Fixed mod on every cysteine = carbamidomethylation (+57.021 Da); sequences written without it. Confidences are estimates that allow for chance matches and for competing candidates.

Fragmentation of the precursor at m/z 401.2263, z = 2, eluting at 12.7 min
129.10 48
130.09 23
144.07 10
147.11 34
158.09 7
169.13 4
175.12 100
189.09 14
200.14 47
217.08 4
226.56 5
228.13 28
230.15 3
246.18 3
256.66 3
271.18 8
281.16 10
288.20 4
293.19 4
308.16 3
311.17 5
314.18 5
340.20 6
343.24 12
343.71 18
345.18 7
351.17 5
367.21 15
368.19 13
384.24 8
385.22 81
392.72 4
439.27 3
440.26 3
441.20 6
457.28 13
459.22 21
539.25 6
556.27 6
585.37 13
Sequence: DTKNPVK
Confidence: 99%
Next best: none found
Modified residues: none
Formula: C34H60N10O12
Calculated monoisotopic mass: 800.4392 Da
Error: -1.5 ppm
Explained intensity: 40%
Bond coverage: 6 of 6
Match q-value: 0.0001
Source protein: ABC-type dipeptide transport system, periplasmic component (Ferpe_1462, H9UDD8)
Location: 416-422
Order not fixed by the main ion series: none
Fragment assignments: y(1) 147.11; y(2) 246.18; y(3) 343.24; y(4) 457.28; y(5) 585.37; y(5)^2+ 293.19; y(6)^2+ 343.71; b(2) 217.08; b(3) 345.18; b(4) 459.22; b(5) 556.27; y(1)-H2O 129.10; y(1)-NH3 130.09; y(4)-H2O 439.27; y(4)-NH3 440.26; b(5)-NH3 539.25; a(2) 189.09; prec-NH3^2+ 392.72; int NPV 311.17; int KNP 340.20

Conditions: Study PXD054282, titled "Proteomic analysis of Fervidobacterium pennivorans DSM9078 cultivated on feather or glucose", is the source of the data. The sample comes from Fervidobacterium pennivorans DSM 9078. The sample: strain: DSM 9078; genome: CP003260. Cleaved with trypsin. The mass spectrometer used for acquisition was Orbitrap Exploris 480.